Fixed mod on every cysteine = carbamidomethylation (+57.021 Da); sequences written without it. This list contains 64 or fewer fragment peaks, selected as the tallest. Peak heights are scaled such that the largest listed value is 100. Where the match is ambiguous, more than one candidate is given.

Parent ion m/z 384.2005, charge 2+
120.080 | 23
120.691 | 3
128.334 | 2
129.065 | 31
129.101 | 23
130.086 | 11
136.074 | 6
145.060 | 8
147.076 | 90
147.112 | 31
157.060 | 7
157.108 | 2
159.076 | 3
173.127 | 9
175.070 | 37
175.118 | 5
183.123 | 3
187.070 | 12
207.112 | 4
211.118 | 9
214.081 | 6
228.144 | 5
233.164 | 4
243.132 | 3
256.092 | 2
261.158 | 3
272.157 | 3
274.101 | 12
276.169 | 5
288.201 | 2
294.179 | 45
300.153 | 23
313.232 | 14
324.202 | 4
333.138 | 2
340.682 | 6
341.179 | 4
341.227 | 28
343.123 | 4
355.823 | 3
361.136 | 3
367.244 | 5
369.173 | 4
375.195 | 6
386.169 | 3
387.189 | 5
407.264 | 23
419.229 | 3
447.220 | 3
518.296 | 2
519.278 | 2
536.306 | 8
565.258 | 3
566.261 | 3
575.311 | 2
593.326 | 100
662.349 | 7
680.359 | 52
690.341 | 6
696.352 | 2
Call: SSGELFK, probability 99%
Mods: none | Chemical formula: C34H54N8O12 | Mass error: +0.4 ppm | Bond coverage: 6 of 6 | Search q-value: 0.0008 | Organism: Caenorhabditis elegans | Measured neutral mass: 766.386 Da
Annotated peaks:
y(1)	147.112
y(2)	294.179
y(3)	407.264
y(4)	536.306
y(5)	593.326
y(6)	680.359
y(6)++	340.682
b(2)	175.070
b(4)	361.136
y(1)-H2O	129.101
y(1)-NH3	130.086
y(2)-H2O	276.169
y(4)-H2O	518.296
y(4)-NH3	519.278
y(5)-H2O	575.311
y(6)-H2O	662.349
b(2)-H2O	157.060
b(3)-H2O	214.081
b(4)-H2O	343.123
a(2)	147.076
a(4)	333.138
precursor-H2O++	375.195
internal-SG	145.060
internal-GE-CO	159.076
internal-GE	187.070
internal-LF-CO	233.164
internal-EL	243.132
internal-SGE-H2O	256.092
internal-LF	261.158
internal-SGE	274.101
internal-GEL	300.153
internal-GELF	447.220
immonium F	120.080

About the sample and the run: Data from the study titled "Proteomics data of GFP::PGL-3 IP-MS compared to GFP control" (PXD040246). Sample organism: Caenorhabditis elegans. Sample conditions: material: embryos; treatment: heat stress (26 °C); extract: GFP-Trap immunoprecipitation. Peptides were generated by digestion with trypsin. Fragment spectra were generated by HCD and measured on Orbitrap Exploris 480.